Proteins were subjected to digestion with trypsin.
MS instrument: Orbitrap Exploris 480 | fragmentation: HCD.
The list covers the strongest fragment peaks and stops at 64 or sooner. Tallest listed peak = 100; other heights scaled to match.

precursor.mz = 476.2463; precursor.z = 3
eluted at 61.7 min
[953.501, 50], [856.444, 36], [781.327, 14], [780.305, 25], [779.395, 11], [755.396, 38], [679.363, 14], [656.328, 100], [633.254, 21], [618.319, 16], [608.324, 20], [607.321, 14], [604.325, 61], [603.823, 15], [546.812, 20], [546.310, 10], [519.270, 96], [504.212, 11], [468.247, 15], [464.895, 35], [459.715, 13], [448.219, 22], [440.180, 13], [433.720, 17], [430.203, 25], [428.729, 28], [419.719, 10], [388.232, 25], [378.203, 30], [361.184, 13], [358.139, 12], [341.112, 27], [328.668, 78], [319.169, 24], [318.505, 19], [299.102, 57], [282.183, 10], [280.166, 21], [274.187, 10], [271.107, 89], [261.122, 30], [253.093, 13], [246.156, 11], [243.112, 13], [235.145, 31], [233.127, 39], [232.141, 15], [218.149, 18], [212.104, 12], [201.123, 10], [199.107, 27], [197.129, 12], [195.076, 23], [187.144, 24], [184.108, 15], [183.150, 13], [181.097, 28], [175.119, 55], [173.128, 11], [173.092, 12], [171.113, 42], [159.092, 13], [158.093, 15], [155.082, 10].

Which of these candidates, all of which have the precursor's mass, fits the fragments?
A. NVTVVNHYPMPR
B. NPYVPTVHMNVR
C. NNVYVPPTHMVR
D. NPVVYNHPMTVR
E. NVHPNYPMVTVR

Candidate B.

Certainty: 99%
Peak identities:
158.093 y(1)-NH3
171.113 int. PT-CO
173.128 int. TV-CO
175.119 y(1)
181.097 int. PT-H2O
184.108 a(2)
195.076 b(2)-NH3
197.129 int. VP
199.107 int. PT
201.123 int. TV
212.104 b(2)
233.127 int. PY-CO
261.122 int. PY
274.187 y(2)
328.668 y(5)^2
358.139 b(3)-NH3
378.203 y(6)^2
388.232 y(3)
419.719 y(7)-H2O^2
428.729 y(7)^2
468.247 y(8)-H2O^2
519.270 y(4)
608.324 y(10)^2
656.328 y(5)
755.396 y(6)
856.444 y(7)
953.501 y(8)